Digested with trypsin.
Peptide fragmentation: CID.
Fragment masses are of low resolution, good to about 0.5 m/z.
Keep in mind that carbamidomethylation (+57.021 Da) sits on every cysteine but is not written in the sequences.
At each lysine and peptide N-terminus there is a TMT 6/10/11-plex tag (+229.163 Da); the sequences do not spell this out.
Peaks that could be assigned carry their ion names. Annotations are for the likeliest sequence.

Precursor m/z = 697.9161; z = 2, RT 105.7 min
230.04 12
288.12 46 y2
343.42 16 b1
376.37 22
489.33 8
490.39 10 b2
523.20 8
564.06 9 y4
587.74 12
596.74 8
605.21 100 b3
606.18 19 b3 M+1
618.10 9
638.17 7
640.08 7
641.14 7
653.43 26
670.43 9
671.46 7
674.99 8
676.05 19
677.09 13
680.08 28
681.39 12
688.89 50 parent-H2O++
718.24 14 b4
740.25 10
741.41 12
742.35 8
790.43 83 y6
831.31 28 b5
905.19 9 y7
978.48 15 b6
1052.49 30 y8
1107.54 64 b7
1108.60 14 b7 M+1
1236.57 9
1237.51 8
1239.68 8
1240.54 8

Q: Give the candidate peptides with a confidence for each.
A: LFDLLFEIR
Posterior probability: 0.99

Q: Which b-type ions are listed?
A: b1, b2, b3, b4, b5, b6 and b7.

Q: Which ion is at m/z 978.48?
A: Ion b6 is the peak at m/z 978.48: the first 6 residues (LFDLLF), charge 1+.

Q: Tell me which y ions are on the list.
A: y2, y4, y6, y7 and y8.